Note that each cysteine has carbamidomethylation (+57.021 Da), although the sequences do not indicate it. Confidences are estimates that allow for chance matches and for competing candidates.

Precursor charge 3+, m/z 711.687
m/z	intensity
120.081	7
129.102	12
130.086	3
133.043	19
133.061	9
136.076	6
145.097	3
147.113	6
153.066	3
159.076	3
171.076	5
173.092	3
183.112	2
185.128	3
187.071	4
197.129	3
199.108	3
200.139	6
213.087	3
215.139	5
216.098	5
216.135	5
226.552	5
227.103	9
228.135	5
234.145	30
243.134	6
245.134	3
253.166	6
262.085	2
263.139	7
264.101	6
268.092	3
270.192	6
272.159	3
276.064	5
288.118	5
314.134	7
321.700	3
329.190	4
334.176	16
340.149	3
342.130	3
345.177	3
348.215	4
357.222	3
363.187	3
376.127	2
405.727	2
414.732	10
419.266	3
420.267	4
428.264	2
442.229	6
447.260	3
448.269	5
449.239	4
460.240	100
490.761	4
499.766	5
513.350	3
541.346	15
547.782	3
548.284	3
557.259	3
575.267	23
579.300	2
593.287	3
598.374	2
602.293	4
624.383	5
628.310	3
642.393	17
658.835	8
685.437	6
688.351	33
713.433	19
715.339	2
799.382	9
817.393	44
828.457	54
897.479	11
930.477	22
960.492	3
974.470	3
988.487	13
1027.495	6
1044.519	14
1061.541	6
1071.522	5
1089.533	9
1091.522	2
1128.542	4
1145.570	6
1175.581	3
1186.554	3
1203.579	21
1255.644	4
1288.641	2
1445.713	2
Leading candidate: LRTGLTADCTNLEIDPESK
Est. probability: 0.99
Mods: only the fixed ones; Molecular formula: C88H149N25O34S; Calculated mass: 2132.0419 Da; Share of listed intensity explained: 82%; Bond coverage: 16 of 18; Protein match: Electron transfer flavoprotein, alpha subunit (Ferpe_1162, H9UCL8); Organism: Fervidobacterium pennivorans; Neutral mass: 2132.039 Da
Marked peaks: 147.11 -> y1, 234.15 -> y2, 363.19 -> y3, 460.24 -> y4, 575.27 -> y5, 688.35 -> y6, 817.39 -> y7, 930.48 -> y8, 1044.52 -> y9, 1145.57 -> y10, 270.19 -> b2, 428.26 -> b4, 541.35 -> b5, 642.39 -> b6, 321.70 -> b6++, 713.43 -> b7, 357.22 -> b7++, 828.46 -> b8, 414.73 -> b8++, 988.49 -> b9, 1089.53 -> b10, 1203.58 -> b11, 602.29 -> b11++, 658.84 -> b12++, 1445.71 -> b13, 129.10 -> y1-H2O, 130.09 -> y1-NH3, 216.14 -> y2-H2O, 345.18 -> y3-H2O, 173.09 -> y3-H2O++, 442.23 -> y4-H2O, 557.26 -> y5-H2O, 799.38 -> y7-H2O, 1027.50 -> y9-NH3, 1128.54 -> y10-NH3, 253.17 -> b2-NH3, 624.38 -> b6-H2O, 348.22 -> b7-H2O++, 405.73 -> b8-H2O++, 1071.52 -> b10-H2O, 1186.55 -> b11-NH3, 593.29 -> b11-H2O++, 513.35 -> a5, 685.44 -> a7, 960.49 -> a9, 1061.54 -> a10, 1175.58 -> a11, 159.08 -> int TG, 187.07 -> int AD, 197.13 -> int LT-H2O, 199.11 -> int PE-CO, 200.14 -> int NL-CO, 213.09 -> int DP, 215.14 -> int LT, 216.10 -> int TN, 227.10 -> int PE, 228.14 -> int NL, 243.13 -> int LE, 262.09 -> int CT, 272.16 -> int TGL, 276.06 -> int DC, 288.12 -> int TAD, 314.13 -> int PES, 342.13 -> int DPE, 376.13 -> int CTN, 133.04 -> imm C(cam)

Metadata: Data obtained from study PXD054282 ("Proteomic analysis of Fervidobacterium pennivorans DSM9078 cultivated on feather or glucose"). Material from Fervidobacterium pennivorans DSM 9078 was analysed. The sample: strain: DSM 9078; genome: CP003260. Digest: trypsin. Recorded on Orbitrap Exploris 480.